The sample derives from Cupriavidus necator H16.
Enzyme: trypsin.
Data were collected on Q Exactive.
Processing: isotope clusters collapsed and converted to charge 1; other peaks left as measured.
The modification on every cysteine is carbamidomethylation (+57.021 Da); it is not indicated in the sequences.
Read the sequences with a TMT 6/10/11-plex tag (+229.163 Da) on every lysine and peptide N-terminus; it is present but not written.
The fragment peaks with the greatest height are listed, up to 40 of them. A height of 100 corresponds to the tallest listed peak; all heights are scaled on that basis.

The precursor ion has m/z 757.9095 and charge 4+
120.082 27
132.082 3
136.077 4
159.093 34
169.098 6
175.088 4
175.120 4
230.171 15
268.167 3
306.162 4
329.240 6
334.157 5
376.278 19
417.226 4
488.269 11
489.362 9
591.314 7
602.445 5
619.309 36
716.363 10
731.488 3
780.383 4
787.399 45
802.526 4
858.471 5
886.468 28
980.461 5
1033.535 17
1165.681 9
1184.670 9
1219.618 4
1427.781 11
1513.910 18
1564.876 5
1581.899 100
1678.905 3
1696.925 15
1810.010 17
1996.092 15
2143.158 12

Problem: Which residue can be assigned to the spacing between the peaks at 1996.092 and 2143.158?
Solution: Measured gap 147.066 versus residue mass 147.068: a match to phenylalanine (F).

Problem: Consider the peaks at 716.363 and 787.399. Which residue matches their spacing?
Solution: Gap 71.036: alanine (A), residue mass 71.037.

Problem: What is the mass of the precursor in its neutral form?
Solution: With 1.00728 as the proton mass, (m/z − 1.00728) × 4 = 3027.609 Da.

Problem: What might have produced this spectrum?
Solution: NSGMPAVFWLDPYRPHEAELIK
Confidence in the match: confident

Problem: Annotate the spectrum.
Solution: immonium F 120.082, immonium Y 136.077, immonium W 159.093, PA internal 169.098, whole tag 230.171, PAV internal 268.167, FW-CO internal 306.162, FW internal 334.157, y1+ 376.278, PYR internal 417.226, b3+ 488.269, y2+ 489.362, a4+ 591.314, y3+ 602.445, b4+ 619.309, b5+ 716.363, y4+ 731.488, PYRPHE internal 780.383, b6+ 787.399, y5+ 802.526, a7+ 858.471, b7+ 886.468, b8+ 1033.535, y8+ 1165.681, b9+ 1219.618, y11-NH3+ 1564.876, y11+ 1581.899, y12-H2O+ 1678.905, y12+ 1696.925, y13+ 1810.010, y14+ 1996.092, y15+ 2143.158

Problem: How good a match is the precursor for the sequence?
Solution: The theoretical value, m/z 757.9084, yields a relative error of +1.4 ppm.

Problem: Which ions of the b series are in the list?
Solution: b3, b4, b5, b6, b7, b8 and b9.

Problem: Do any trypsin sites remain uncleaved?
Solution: Zero.

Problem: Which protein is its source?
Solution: Isocitrate dehydrogenase [NADP] (icd2, Q0JZW1), residues 482 to 503.